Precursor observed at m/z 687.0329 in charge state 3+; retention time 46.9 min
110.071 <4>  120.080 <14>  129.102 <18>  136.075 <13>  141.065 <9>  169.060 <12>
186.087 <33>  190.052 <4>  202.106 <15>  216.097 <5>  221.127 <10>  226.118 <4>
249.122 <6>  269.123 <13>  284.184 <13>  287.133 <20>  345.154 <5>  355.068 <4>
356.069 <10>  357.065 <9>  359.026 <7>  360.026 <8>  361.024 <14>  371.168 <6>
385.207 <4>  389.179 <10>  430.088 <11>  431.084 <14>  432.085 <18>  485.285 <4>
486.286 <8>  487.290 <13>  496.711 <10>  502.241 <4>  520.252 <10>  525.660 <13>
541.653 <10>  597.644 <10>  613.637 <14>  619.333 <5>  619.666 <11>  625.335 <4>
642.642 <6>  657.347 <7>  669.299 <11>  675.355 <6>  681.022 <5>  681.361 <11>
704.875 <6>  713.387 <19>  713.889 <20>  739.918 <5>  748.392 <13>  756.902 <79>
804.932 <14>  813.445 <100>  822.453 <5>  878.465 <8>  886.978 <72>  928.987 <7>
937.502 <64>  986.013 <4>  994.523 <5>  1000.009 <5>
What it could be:
1. ANTFISPQQRWRAKVQE [probable]
Elemental formula: C91H143N29O26 | Monoisotopic mass: 2058.0759 Da | Backbone bonds with an ion: 6 of 16 | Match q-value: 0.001 | Source protein: Matrix Gla protein (MGP, P08493) | Species: Homo sapiens | Precursor neutral mass: 2058.077 Da
Explained peaks: y11^2 (713.387), y12^2 +S (756.902), y13^2 +I (813.445), y14^2 +F (886.978), y15^2 +T (937.502), y15^3 (625.335), y16^2 +N (994.523), b2 +AN (186.087), b3 +T (287.133), y11-17^2 (704.875), y12-17^2 (748.392), y13-17^2 (804.932), y14-17^2 (878.465), y15-17^2 (928.987), y16-17^2 (986.013), b2-17 (169.060), b3-18 (269.123), p-18^3 (681.022), p-17^3 (681.361), NT internal (216.097), TF-28 internal (221.127), PQ internal (226.118), TF internal (249.122), imm F (120.080), y11^2 iso1 (713.889)

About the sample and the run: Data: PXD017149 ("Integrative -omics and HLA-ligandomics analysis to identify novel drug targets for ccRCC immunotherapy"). Organism(s): Homo sapiens. Experimental condition: material: tumor tissue; clinical group: clear cell renal cell carcinoma; extract: HLA class II peptides (Tü39 and L243 immunoprecipitation). The experiment did not involve protease digestion of the sample. The instrument was LTQ Orbitrap, and the fragmentation method was HCD.